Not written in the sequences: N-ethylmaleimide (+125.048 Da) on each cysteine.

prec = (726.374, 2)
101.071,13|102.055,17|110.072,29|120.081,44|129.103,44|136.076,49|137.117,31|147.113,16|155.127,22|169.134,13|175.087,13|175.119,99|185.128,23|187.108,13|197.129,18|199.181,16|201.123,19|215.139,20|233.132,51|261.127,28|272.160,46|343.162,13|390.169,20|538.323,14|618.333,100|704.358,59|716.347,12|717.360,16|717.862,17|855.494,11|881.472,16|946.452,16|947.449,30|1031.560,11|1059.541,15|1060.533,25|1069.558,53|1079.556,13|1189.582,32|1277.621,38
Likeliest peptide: TDREGILFVMDR [fairly high, 90%]
Modified residues: none
Molecular formula: C62H102N18O20S
Calculated mass: 1450.7238 Da
Intensity explained: 31%
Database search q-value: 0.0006
From protein: Glorund, isoform D (glo, A0ACD4DAT6)
Fragment assignments:
618.333: y10++
175.119: y1+
120.081: imm. F
1277.621: b11+
717.862: p-NH3++
102.055: imm. E
717.360: p-H2O++
1079.556: y9+
1031.560: b9+

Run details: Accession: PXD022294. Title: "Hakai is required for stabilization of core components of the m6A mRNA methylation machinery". In terms of species, the sample is from Drosophila melanogaster. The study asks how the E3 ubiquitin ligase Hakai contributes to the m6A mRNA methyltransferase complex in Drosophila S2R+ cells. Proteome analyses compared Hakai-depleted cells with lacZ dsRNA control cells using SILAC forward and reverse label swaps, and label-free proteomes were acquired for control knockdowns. The sample: strain: S2R+; material: cells; silac mix: Hakai knockdown (heavy) vs lacZ control knockdown (light), forward. Enzymatic digestion was performed using trypsin. Fragmentation was carried out by HCD, with Q Exactive Plus as the instrument.